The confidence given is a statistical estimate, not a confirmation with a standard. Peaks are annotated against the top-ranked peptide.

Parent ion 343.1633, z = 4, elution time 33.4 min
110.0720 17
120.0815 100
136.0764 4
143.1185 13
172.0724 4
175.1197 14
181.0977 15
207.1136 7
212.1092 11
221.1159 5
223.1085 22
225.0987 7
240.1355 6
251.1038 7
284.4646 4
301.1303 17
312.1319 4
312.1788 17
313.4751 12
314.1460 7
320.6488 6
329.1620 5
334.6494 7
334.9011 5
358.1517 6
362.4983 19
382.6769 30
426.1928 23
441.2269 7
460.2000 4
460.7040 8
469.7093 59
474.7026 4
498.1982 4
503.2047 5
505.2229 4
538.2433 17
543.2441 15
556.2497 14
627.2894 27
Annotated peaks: [(110.07, "imm(H)"), (120.08, "imm(F)"), (172.07, "b2"), (175.12, "y1"), (212.11, "y3-H2O++"), (221.12, "y3++"), (225.10, "int SH"), (284.46, "y7+++"), (312.13, "int SSH"), (312.18, "y2"), (313.48, "y8+++"), (314.15, "y5++"), (362.50, "y9+++"), (382.68, "y6++"), (426.19, "y7++"), (441.23, "y3"), (460.70, "y8-H2O++"), (469.71, "y8++"), (538.24, "y4-H2O"), (543.24, "y9++"), (556.25, "y4"), (627.29, "y5")]
Peptide call: NGLFSSHADEHR
Chance of being right: 99%
Modifications: none
Formula: C57H84N20O20
Precursor error: +5.1 ppm
Intensity explained: 75%
Taxon: Homo sapiens
Neutral mass: 1368.624 Da

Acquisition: The sample derives from Homo sapiens. The protein sample was treated with trypsin for digestion. The spectra were recorded with HCD fragmentation.